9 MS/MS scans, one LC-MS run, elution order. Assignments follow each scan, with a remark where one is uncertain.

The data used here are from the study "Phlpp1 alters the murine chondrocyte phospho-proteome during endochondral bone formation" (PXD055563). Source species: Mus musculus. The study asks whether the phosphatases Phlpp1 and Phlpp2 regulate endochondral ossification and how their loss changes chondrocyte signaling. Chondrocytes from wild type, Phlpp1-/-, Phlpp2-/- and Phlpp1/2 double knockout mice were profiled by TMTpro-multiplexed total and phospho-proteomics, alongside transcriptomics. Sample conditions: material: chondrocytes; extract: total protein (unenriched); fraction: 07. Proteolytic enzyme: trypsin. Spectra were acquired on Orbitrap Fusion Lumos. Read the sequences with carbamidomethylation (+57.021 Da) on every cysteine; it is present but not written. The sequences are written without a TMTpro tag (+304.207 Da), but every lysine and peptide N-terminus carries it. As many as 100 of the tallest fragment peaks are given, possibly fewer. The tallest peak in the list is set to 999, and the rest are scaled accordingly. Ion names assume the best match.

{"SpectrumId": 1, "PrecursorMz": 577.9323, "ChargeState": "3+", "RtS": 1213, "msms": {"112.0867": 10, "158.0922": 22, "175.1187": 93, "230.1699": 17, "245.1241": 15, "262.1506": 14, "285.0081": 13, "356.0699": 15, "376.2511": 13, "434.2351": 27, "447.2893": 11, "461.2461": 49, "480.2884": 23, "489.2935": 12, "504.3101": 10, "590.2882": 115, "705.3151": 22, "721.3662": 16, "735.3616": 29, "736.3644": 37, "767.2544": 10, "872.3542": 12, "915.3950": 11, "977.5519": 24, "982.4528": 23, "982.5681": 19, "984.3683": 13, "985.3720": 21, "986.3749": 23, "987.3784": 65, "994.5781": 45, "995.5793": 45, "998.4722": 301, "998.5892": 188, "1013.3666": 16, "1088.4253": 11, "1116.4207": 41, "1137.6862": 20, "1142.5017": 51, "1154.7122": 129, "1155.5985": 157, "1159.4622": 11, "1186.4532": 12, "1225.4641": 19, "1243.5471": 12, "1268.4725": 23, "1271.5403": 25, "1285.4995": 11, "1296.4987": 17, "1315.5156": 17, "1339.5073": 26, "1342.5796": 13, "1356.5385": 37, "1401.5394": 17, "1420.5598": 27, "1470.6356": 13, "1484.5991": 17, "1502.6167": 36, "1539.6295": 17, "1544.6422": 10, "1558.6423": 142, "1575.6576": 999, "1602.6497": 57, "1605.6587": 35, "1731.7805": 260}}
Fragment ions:
175.12	y1
262.15	y2
461.25	y4
590.29	y5
705.32	y6
1285.50	y14
1356.54	y15
376.25	b1
447.29	b2
504.31	b3
1142.50	b11
1271.54	b12
1342.58	b13
1470.64	b14
158.09	y1-NH3
245.12	y2-NH3
1268.47	y14-NH3
1339.51	y15-NH3
1243.55	a12
1731.78	precursor
112.09	R-NH3 immonium
Ranking:
1) AAGGGGGSGEDEAQSR with a sodium ion in place of a proton (+21.982 Da); the site is not settled (90%)
Species: Mus musculus

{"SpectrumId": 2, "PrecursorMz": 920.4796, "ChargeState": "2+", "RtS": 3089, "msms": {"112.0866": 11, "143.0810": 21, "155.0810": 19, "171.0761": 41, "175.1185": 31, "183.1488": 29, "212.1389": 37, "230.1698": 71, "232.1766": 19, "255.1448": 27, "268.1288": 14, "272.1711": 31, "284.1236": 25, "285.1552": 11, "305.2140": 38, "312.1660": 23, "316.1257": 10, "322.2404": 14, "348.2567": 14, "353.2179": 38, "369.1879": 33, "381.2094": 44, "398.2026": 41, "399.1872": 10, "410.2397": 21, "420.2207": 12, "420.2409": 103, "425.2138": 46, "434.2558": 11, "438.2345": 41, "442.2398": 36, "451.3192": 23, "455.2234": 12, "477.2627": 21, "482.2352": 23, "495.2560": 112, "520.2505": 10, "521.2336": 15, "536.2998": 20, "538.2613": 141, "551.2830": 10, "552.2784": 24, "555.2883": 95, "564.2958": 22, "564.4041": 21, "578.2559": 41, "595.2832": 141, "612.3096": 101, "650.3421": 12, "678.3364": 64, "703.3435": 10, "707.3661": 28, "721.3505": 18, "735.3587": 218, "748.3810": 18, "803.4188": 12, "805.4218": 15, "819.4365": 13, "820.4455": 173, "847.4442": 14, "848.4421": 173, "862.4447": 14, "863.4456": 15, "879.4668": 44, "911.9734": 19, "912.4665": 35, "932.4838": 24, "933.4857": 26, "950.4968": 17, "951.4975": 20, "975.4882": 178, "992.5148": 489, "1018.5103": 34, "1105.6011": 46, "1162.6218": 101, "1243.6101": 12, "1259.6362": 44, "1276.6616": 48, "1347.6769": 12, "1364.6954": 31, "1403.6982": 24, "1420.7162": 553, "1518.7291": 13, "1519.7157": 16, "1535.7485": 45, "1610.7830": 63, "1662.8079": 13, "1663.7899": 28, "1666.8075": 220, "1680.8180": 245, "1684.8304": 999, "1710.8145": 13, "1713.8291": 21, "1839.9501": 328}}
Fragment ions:
175.12	y1
272.17	y2
442.24	y4
555.29	y5
612.31	y6
879.47	y9
992.51	y10
1105.60	y11
1162.62	y12
1276.66	y13
1420.72	y15
420.24	b1
477.26	b2
564.30	b3
678.34	b4
735.36	b5
848.44	b6
1018.51	b8
255.14	y2-NH3
312.17	y3-NH3
425.21	y4-NH3
538.26	y5-NH3
595.28	y6-NH3
805.42	y8-NH3
862.44	y9-NH3
975.49	y10-NH3
1259.64	y13-NH3
1403.70	y15-NH3
536.30	a3
650.34	a4
707.37	a5
820.45	a6
911.97	precursor-NH3++
1839.95	precursor
143.08	internal P(ox)G-CO
155.08	internal GP
171.08	internal P(ox)G
268.13	internal P(ox)GP
284.12	internal GP(ox)P(ox)
285.16	internal NGI
316.13	internal GSNG
398.20	internal NGIP(ox)
438.23	internal P(ox)GPIG
551.28	internal P(ox)GPIGP(ox)
112.09	R-NH3 immonium
305.21	intact tag
863.45	y9-NH3 M+1
Ranking:
1) DGSNGIP(ox)GPIGP(ox)P(ox)GPR (75%)
2) something unlisted (25%)

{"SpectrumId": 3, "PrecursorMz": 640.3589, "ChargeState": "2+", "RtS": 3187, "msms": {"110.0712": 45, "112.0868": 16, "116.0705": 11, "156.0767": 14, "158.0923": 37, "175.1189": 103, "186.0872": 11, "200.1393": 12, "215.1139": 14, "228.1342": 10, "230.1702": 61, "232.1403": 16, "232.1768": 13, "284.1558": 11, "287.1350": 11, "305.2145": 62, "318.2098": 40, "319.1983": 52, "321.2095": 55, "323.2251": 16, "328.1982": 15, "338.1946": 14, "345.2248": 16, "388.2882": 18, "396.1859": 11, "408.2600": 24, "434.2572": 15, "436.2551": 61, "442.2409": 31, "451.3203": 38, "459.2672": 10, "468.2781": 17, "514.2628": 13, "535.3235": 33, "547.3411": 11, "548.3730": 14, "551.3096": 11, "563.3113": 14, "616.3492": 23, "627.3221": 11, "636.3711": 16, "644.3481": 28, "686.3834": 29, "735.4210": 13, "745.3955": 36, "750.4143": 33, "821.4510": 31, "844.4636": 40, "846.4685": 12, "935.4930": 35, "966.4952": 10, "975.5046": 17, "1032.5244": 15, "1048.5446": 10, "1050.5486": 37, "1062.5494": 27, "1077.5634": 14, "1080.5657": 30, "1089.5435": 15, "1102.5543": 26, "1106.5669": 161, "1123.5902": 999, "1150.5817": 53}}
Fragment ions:
175.12	y1
232.14	y2
345.22	y3
459.27	y4
644.35	y7
745.40	y8
844.46	y9
436.26	b1
535.32	b2
636.37	b3
750.41	b5
821.45	b6
935.49	b7
158.09	y1-NH3
215.11	y2-NH3
328.20	y3-NH3
442.24	y4-NH3
627.32	y7-NH3
408.26	a1
186.09	internal GGA
287.14	internal TGGA
112.09	R-NH3 immonium
305.21	intact tag
Ranking:
1) MVTGGANLGR (99%)
Calculated monoisotopic mass: 1278.7039 Da; Explained intensity: 26%; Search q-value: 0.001

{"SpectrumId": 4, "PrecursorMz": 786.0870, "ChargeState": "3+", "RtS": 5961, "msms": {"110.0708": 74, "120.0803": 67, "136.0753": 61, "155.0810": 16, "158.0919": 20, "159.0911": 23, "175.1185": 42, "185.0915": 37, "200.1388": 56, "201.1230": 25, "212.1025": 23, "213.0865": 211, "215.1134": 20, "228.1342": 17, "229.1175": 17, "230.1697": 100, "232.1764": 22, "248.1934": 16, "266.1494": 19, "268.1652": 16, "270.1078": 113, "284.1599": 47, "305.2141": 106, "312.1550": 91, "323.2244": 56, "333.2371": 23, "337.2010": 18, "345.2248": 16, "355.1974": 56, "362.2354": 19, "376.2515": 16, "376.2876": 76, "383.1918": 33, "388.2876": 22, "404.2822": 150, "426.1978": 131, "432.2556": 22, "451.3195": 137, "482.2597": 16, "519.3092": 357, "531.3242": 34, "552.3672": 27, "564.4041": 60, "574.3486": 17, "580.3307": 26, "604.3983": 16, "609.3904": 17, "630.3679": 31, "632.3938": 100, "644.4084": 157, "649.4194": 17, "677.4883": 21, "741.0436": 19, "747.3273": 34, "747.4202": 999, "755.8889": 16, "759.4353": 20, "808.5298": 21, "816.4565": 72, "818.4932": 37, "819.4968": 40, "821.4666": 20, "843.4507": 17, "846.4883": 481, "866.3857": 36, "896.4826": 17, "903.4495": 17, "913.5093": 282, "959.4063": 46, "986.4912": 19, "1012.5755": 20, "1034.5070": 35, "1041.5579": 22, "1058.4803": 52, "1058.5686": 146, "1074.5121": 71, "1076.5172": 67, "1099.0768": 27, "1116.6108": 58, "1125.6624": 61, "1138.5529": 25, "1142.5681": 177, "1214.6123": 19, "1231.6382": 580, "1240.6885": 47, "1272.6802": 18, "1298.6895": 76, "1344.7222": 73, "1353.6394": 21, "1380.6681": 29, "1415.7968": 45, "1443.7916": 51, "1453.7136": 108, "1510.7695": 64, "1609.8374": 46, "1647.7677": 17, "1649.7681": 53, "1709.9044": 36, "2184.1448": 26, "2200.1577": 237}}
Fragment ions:
451.32	y1
552.37	y2
821.47	y5
1298.69	y9
1510.77	y11
755.89	y11++
1609.84	y12
404.28	b1
519.31	b2
632.39	b3
747.42	b4
846.49	b5
1058.57	b7
376.29	a1
604.40	a3
818.49	a5
270.11	internal GPD
312.16	internal DVP
426.20	internal PDVN
305.21	intact tag
Ranking:
1) VDIDVPDVNIEGPDTK and a sodium ion in place of a proton (+21.982 Da), position not fixed by the fragments (90%)
Species: Mus musculus

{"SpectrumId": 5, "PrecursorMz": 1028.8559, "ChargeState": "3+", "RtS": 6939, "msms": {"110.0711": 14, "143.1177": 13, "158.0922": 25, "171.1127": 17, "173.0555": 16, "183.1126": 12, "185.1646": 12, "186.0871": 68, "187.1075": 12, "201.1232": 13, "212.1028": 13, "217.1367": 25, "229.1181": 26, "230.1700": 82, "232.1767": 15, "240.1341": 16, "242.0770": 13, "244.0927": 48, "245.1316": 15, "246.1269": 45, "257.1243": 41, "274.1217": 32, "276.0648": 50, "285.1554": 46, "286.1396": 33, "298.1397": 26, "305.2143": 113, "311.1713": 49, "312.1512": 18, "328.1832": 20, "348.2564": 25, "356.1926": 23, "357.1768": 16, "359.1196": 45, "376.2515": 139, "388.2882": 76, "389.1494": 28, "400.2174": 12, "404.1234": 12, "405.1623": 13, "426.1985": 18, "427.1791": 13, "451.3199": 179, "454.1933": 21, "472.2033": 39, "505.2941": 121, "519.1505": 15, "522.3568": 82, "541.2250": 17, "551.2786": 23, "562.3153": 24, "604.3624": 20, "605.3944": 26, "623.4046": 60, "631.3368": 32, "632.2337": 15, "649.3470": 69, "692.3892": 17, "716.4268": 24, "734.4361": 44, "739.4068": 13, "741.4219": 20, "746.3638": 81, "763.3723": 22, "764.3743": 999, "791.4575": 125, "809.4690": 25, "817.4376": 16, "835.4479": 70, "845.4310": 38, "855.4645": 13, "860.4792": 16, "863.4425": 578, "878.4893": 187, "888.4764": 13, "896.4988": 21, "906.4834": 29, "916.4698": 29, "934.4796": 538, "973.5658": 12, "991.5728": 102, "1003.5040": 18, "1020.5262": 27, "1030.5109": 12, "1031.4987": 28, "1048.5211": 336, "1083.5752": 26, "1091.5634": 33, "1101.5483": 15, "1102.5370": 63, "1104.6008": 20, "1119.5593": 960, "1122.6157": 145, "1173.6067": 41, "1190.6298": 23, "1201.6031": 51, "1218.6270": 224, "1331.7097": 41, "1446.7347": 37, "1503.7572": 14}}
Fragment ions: none
Ranking: unassigned

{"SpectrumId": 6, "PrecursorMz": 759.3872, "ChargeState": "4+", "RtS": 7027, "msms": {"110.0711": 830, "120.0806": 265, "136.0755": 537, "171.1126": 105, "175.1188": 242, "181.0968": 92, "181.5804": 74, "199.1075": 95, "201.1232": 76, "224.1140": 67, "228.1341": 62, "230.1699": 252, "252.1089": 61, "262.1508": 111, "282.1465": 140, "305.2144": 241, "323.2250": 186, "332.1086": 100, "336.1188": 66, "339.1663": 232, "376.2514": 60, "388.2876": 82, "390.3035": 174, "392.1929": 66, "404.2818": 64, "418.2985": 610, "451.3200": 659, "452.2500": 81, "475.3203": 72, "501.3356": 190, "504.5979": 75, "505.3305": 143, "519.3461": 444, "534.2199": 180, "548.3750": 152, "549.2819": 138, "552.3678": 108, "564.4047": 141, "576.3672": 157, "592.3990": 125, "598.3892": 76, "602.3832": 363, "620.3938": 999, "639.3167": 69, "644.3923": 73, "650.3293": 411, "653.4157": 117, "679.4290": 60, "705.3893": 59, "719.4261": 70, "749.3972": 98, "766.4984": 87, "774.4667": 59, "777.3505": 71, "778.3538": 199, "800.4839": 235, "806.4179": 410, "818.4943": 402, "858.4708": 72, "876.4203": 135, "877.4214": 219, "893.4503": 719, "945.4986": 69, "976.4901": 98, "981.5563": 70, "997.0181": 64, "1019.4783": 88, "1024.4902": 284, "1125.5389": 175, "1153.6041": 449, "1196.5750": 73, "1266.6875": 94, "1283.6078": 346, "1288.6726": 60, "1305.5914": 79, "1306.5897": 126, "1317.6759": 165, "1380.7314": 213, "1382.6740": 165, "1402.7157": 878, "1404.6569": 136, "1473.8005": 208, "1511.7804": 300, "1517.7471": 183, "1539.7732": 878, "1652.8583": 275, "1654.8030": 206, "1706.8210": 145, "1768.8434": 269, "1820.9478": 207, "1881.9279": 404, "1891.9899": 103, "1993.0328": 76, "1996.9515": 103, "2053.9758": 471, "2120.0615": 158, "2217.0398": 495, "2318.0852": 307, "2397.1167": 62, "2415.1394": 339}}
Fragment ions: none
Ranking: not identified

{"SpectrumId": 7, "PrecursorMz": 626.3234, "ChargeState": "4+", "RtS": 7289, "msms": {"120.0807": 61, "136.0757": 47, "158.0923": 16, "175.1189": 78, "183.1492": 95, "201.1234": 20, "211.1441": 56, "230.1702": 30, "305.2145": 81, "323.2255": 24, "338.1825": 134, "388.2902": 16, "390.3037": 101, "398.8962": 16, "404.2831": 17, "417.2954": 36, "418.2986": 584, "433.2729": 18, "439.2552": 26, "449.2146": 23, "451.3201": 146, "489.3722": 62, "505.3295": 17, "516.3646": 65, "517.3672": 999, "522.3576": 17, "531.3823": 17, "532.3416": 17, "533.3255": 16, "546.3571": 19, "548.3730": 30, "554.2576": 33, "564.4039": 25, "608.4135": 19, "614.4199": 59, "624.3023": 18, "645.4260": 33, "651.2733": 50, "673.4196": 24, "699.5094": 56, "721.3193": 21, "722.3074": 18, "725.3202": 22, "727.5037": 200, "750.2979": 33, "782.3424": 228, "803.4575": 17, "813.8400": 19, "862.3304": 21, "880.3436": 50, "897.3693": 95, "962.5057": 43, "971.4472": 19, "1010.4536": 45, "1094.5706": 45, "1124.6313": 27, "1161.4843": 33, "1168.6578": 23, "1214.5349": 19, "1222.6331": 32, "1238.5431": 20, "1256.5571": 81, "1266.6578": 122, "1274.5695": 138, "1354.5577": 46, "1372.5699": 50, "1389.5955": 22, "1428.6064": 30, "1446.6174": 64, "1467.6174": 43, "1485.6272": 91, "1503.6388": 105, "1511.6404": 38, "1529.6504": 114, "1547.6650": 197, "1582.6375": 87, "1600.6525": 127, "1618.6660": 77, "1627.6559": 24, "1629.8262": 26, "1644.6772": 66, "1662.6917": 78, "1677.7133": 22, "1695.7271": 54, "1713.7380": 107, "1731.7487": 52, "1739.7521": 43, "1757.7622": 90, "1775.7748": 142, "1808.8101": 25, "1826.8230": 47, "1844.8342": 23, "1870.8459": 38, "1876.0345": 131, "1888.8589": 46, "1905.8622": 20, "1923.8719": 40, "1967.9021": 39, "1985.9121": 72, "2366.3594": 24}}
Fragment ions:
175.12	y1
338.18	y2
554.26	y4
725.32	y6
782.34	y7
897.37	y8
1010.45	y9
1389.60	y12
1446.62	y13
1547.67	y14
1662.69	y15
1775.77	y16
1888.86	y17
1985.91	y18
418.30	b1
517.37	b2
614.42	b3
727.50	b4
1266.66	b9
158.09	y1-NH3
449.21	y3-H2O
651.27	y5-NH3
880.34	y8-NH3
1372.57	y12-NH3
1428.61	y13-H2O
1529.65	y14-H2O
1644.68	y15-H2O
1757.76	y16-H2O
1870.85	y17-H2O
1967.90	y18-H2O
390.30	a1
489.37	a2
699.51	a4
183.15	internal PL-CO
211.14	internal PL
439.26	internal PLLD
136.08	Y immonium
305.21	intact tag
Ranking:
1) LVPLLDTGDIIIDGGNSEYR with a calcium ion in place of two protons (+37.947 Da); the site is not settled (90%)
Species: Mus musculus

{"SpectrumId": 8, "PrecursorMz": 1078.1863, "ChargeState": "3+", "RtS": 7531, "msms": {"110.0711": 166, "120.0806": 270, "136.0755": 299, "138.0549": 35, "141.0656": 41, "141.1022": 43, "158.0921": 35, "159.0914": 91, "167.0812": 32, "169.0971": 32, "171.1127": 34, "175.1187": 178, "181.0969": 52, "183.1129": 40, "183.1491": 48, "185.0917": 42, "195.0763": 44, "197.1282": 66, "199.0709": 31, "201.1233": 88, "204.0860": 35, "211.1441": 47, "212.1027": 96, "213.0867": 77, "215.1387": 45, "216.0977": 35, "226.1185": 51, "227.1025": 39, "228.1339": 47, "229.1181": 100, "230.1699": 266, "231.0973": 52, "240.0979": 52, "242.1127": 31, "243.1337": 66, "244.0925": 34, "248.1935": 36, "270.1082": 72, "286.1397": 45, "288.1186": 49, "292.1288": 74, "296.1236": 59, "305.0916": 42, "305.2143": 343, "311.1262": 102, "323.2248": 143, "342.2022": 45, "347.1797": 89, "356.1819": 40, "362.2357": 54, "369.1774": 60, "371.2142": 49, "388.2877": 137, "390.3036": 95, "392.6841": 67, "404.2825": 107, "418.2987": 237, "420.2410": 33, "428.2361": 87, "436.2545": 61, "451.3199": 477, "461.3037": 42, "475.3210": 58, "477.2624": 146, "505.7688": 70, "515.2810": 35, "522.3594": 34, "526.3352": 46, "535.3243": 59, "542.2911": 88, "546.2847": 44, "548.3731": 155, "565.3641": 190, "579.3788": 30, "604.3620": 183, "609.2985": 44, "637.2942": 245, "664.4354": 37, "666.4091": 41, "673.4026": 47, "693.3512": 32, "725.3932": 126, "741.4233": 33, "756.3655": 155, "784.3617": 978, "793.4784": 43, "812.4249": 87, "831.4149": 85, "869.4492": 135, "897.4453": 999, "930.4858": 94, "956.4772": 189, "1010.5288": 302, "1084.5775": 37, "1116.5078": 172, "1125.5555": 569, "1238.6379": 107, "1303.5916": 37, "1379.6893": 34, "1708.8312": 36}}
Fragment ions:
451.32	y1
565.36	y2
725.39	y3
812.42	y4
956.48	y6
1116.51	y7
362.24	b1
477.26	b2
637.29	b3
784.36	b4
897.45	b5
1010.53	b6
1125.56	b7
1238.64	b8
609.30	a3
756.37	a4
869.45	a5
171.11	internal LG
201.12	internal ID-CO
213.09	internal TE-H2O
215.14	internal EI-CO
229.12	internal ID
231.10	internal TE
243.13	internal EI
270.11	internal GTE-H2O
286.14	internal DLG
288.12	internal GTE
292.13	internal YQ
305.09	internal CGS
342.20	internal IID
120.08	F immonium
136.08	Y immonium
159.09	W immonium
305.21	intact tag
Ranking:
1) GDCFIIDLGTEIYQWCGSSCNK with an M+1 precursor (98%)
Calculated monoisotopic mass: 3230.5332 Da; Explained intensity: 61%; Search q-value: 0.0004; Species: Mus musculus

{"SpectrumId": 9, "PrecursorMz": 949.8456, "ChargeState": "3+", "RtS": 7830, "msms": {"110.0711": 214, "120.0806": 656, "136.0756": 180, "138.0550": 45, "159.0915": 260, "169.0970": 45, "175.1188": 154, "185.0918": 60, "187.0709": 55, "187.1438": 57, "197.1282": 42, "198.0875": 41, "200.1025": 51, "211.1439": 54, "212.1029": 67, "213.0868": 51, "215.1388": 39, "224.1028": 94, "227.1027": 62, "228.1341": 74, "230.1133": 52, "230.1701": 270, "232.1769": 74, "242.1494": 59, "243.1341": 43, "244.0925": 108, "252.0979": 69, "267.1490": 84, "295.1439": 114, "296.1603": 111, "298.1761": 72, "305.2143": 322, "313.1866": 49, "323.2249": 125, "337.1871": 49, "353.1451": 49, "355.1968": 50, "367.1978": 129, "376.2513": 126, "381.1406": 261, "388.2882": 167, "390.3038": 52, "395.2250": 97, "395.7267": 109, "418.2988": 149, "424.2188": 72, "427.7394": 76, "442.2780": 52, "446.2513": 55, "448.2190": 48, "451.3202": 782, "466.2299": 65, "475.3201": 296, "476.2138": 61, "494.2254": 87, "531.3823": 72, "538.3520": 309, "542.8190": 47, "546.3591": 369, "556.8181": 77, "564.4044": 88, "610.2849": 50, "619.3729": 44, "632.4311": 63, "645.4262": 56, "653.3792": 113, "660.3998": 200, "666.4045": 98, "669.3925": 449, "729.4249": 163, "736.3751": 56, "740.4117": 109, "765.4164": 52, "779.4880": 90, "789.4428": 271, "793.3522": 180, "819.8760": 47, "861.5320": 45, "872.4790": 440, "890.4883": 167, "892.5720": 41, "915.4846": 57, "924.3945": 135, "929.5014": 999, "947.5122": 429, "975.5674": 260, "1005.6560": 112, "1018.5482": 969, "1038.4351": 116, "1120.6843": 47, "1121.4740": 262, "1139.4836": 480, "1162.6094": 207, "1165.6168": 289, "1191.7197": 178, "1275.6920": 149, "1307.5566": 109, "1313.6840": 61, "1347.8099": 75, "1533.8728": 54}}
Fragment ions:
451.32	y1
538.35	y2
669.39	y3
1162.61	y8
1275.69	y9
376.25	b1
475.32	b2
546.36	b3
660.40	b4
789.44	b5
890.49	b6
947.51	b7
1018.55	b8
1165.62	b9
872.48	b6-H2O
929.50	b7-H2O
212.10	internal TGA-H2O
215.14	internal EI-CO
227.10	internal PE
230.11	internal TGA
243.13	internal EI
244.09	internal NE
252.10	internal N(-nh3)GP
267.15	internal FF-CO
295.14	internal FF
381.14	internal N(-nh3)GPE
120.08	F immonium
305.21	intact tag
Ranking:
1) AVANETGAFFFLIN(-nh3)GPEIMSK (70%)
2) something unlisted (30%)